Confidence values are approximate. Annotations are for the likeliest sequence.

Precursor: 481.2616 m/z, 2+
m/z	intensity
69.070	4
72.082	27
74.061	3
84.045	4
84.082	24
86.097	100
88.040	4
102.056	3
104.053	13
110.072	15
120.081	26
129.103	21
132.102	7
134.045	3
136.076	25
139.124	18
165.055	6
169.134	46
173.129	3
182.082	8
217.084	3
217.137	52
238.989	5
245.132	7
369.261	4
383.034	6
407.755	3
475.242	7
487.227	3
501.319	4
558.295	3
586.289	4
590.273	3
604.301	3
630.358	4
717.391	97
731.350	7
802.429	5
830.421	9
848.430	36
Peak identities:
m/z 132.102: y1
m/z 501.319: y4
m/z 630.358: y5
m/z 717.391: y6
m/z 848.430: y7
m/z 245.132: b2
m/z 731.350: b6
m/z 830.421: b7
m/z 217.137: a2
m/z 802.429: a7
m/z 217.084: int(SE)
m/z 487.227: int(SERN)
m/z 72.082: immonium V
m/z 84.045: immonium E-H2O
m/z 86.097: immonium L/I
m/z 102.056: immonium E
m/z 104.053: immonium M
Proposed sequence: IMSERNVL (0.99)
Modifications: none
Calculated mass: 960.5063 Da
Precursor neutral mass: 960.509 Da
Order not shown by the fragments: R5-N6

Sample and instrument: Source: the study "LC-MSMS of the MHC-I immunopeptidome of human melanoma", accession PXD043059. The sample under study is from Homo sapiens. The sample: extract: MHC class I immunoprecipitated peptides. No enzymatic digestion preceded the measurement of these peptides. Instrument used: orbitrap.